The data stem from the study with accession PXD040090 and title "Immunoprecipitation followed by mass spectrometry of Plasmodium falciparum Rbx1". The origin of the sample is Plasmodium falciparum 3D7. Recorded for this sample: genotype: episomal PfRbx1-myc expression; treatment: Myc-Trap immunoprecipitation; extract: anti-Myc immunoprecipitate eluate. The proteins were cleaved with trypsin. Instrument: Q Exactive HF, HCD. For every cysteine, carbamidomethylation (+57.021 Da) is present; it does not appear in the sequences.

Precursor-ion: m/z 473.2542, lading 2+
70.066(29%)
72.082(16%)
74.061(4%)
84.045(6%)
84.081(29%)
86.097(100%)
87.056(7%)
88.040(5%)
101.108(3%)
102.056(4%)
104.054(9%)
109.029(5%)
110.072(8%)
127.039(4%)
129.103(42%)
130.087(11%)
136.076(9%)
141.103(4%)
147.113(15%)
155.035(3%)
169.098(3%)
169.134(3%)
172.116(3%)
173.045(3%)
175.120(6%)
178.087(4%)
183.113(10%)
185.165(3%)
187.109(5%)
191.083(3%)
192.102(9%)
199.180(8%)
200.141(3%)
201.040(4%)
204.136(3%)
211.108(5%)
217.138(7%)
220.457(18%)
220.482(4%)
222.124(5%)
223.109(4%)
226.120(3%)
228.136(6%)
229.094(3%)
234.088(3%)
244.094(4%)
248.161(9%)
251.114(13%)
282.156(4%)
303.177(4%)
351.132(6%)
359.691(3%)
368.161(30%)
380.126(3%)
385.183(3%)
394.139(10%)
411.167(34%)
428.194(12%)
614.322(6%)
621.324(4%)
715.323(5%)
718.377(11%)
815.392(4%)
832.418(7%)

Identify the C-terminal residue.
K, lysine.

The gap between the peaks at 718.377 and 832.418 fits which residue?
gap=114.041; residue=asparagine (N); residue mass=114.043

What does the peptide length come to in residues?
Peptide length = 8 residues.

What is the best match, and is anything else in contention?
- LNENNITK (95%)

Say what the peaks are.
immonium L/I = 86.097, y1-H2O = 129.103, immonium K-NH3 = 84.081, y1 = 147.113, y1-NH3 = 130.087, y6 = 718.377, y2 = 248.161, immonium N = 87.056, y7 = 832.418, immonium E-H2O = 84.045, b2 = 228.136, b2-NH3 = 211.108, immonium E = 102.056, immonium T = 74.061, y7-NH3 = 815.392, a2 = 200.141, y6^2 = 359.691, immonium K = 101.108

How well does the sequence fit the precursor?
The expected m/z is 473.2536, making the error +1.2 ppm.

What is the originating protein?
Uncharacterized protein (PF3D7_0531100, Q8I3F7), residues 1856 to 1863 (shared; other genes: 1).